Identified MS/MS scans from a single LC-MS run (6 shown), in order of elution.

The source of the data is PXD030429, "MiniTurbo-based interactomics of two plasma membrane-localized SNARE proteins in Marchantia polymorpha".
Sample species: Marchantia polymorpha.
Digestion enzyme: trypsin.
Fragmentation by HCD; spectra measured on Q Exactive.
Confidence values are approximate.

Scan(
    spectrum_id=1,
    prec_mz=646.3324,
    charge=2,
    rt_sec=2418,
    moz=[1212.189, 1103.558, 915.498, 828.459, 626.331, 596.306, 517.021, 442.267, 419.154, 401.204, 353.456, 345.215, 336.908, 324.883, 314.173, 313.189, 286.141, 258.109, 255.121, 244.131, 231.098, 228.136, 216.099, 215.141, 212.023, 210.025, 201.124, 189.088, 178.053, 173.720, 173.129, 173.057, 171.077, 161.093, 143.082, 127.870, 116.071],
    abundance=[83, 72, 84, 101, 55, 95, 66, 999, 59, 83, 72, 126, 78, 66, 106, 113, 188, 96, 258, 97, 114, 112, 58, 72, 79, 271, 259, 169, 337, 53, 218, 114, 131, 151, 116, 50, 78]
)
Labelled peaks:
* 161.09 = a2
* 171.08 = b2-H2O
* 189.09 = b2
* 258.11 = b3-H2O
* 345.22 = y3
* 442.27 = y4
* 828.46 = y8
* 915.50 = y9
* 1103.56 = y11
Best match: STSTSGMVVPPTK, 90%

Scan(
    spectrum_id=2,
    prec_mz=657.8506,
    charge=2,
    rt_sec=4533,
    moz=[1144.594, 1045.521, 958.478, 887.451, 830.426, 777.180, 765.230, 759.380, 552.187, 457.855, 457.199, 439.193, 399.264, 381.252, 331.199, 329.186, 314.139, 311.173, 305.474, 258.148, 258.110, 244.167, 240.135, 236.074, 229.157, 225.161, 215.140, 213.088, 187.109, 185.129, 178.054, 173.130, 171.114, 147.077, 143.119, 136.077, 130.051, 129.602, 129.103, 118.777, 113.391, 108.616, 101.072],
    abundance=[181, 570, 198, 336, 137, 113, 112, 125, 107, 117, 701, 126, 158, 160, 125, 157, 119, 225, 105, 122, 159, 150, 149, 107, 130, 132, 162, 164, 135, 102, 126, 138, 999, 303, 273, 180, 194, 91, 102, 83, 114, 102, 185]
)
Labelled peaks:
* 129.10 = y1-H2O
* 143.12 = a2
* 171.11 = b2
* 240.14 = int(AVS-H2O)
* 244.17 = y2
* 258.15 = int(AVS)
* 329.19 = int(AVSA)
* 331.20 = y3
* 830.43 = y8
* 887.45 = y9
* 1045.52 = y11
* 1144.59 = y12
Best match: VAVSAGAVEEASPK, 99%

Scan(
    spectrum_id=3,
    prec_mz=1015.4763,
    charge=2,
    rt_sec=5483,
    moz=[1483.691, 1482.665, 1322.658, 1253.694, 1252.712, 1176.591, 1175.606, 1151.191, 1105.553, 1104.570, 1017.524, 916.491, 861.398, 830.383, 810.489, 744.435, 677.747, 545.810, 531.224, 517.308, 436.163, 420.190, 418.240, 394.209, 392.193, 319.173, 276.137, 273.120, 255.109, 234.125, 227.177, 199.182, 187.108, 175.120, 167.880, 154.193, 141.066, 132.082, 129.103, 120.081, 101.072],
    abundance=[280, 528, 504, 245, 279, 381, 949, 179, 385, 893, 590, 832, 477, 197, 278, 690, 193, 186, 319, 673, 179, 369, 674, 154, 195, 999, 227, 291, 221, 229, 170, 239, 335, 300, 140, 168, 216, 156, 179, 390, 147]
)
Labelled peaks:
* 101.07 = imm. Q
* 120.08 = imm. F
* 141.07 = b2-H2O
* 175.12 = y1
* 255.11 = b3-H2O
* 273.12 = b3
* 276.14 = int(FQ)
* 319.17 = y3
* 392.19 = a4
* 418.24 = y4
* 420.19 = b4
* 436.16 = int(FQC[Carbamidomethyl])
* 517.31 = y5
* 531.22 = b5-NH3
* 744.44 = y8
* 916.49 = y10
* 1017.52 = y11
* 1104.57 = y12
* 1175.61 = y13
* 1322.66 = y14
Best match: GTNFQC[Carbamidomethyl]FASTGDGAVVVGSR, 99%

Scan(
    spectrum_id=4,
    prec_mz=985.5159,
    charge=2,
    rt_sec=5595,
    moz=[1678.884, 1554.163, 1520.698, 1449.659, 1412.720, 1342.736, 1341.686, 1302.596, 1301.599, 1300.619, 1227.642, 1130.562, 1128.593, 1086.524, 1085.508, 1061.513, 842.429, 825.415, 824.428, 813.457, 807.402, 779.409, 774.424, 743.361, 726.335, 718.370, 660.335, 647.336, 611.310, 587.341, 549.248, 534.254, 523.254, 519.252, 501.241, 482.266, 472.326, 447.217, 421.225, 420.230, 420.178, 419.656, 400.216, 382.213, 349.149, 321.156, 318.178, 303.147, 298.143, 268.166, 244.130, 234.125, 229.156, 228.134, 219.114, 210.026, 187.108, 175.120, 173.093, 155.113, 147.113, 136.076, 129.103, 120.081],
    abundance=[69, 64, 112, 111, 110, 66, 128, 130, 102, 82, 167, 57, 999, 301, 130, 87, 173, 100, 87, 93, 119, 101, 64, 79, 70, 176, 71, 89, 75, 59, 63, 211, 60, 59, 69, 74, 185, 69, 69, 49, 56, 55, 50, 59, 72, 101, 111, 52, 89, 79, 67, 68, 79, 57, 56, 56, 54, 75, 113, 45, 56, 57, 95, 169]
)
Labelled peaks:
* 129.10 = y1-H2O
* 147.11 = y1
* 173.09 = b2
* 187.11 = y2-NH3
* 228.13 = int(LN)
* 244.13 = y3-NH3
* 268.17 = b3-H2O
* 318.18 = y4
* 382.21 = b4-H2O
* 400.22 = b4
* 447.22 = y5
* 534.25 = y6
* 611.31 = b7-H2O
* 647.34 = y7
* 718.37 = y8
* 726.34 = b8-NH3
* 743.36 = b8
* 813.46 = y9-H2O
* 824.43 = b9-H2O
* 825.42 = b9-NH3
* 842.43 = b9
* 1128.59 = y12
* 1227.64 = y13
* 1341.69 = y14
* 1412.72 = y15
Best match: ATLNGTANVPAELALSEGGGK, 99%

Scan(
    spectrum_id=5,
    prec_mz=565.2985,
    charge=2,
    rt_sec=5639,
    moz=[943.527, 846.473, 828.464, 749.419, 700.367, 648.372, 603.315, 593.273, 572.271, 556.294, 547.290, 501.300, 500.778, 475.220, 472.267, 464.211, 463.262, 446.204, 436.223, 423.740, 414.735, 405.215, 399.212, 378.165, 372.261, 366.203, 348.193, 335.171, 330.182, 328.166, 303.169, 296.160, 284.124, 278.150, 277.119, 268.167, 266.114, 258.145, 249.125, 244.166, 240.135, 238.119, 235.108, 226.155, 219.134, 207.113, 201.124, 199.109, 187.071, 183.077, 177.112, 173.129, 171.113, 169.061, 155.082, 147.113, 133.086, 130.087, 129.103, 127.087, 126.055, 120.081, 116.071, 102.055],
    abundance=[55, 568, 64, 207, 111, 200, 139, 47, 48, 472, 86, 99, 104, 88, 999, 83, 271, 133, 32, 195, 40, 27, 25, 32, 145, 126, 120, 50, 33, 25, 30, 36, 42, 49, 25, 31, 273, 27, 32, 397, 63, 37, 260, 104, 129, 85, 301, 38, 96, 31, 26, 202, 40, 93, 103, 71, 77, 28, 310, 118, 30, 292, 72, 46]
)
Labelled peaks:
* 102.06 = a1
* 120.08 = imm. F
* 127.09 = int(GP-CO)
* 129.10 = y1-H2O
* 130.09 = y1-NH3
* 147.11 = y1
* 155.08 = int(GP)
* 169.06 = b2-H2O
* 171.11 = int(PT-CO)
* 187.07 = b2
* 199.11 = int(PT)
* 226.16 = y2-H2O
* 240.14 = int(EK-H2O)
* 244.17 = y2
* 249.13 = int(TF)
* 258.15 = int(EK)
* 266.11 = b3-H2O
* 277.12 = int(FE)
* 278.15 = int(PPT-H2O)
* 284.12 = b3
* 296.16 = int(PPT)
* 372.26 = y3
* 378.17 = int(TFE)
* 405.22 = int(FEK)
* 414.74 = y7-H2O++
* 423.74 = y7++
* 463.26 = y8-H2O++
* 464.21 = b5-H2O
* 472.27 = y8++
* 475.22 = int(PTFE)
* 500.78 = y9++
* 501.30 = y4
* 556.29 = precursor-H2O++
* 572.27 = int(PPTFE)
* 603.32 = int(PTFEK)
* 648.37 = y5
* 700.37 = int(PPTFEK)
* 749.42 = y6
* 828.46 = y7-H2O
* 846.47 = y7
* 943.53 = y8
Best match: EGPPTFEKPK, 99%

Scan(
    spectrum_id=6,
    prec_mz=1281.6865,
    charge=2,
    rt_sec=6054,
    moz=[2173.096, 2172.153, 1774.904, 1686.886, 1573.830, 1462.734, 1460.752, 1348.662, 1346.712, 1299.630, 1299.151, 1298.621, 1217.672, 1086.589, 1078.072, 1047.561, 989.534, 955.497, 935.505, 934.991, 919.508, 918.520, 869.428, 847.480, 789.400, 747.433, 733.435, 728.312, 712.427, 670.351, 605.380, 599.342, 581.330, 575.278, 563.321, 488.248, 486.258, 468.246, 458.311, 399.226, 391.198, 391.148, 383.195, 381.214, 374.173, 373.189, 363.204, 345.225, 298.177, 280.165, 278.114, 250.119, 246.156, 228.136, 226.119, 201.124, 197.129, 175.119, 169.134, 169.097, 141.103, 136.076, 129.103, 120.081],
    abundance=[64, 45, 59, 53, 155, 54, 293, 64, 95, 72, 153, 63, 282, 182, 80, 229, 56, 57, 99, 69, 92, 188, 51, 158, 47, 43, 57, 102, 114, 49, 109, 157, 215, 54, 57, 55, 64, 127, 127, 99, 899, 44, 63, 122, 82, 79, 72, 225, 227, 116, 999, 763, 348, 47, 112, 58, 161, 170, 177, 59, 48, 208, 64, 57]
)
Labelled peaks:
* 120.08 = imm. F
* 136.08 = imm. Y
* 169.13 = int(PV-CO)
* 175.12 = y1
* 197.13 = int(PV)
* 201.12 = int(VT)
* 228.14 = int(IN)
* 246.16 = y2
* 250.12 = a2
* 278.11 = b2
* 280.17 = int(PVT-H2O)
* 298.18 = int(PVT)
* 345.23 = y3
* 363.20 = a3
* 373.19 = b3-H2O
* 374.17 = b3-NH3
* 391.20 = b3
* 399.23 = int(PVTT)
* 458.31 = y4
* 486.26 = int(PVTTS)
* 488.25 = b4
* 599.34 = int(PVTTSL)
* 605.38 = y5
* 670.35 = b6-H2O
* 733.44 = y6
* 847.48 = y7
* 918.52 = y8
* 989.53 = b9
* 1047.56 = y9
* 1078.07 = y20-NH3++
* 1086.59 = y20++
* 1217.67 = y11
* 1346.71 = y12
* 1460.75 = y13
* 1573.83 = y14
* 2172.15 = y20
Best match: NYIPVTTSLINEGLEANQFLVAR, 99%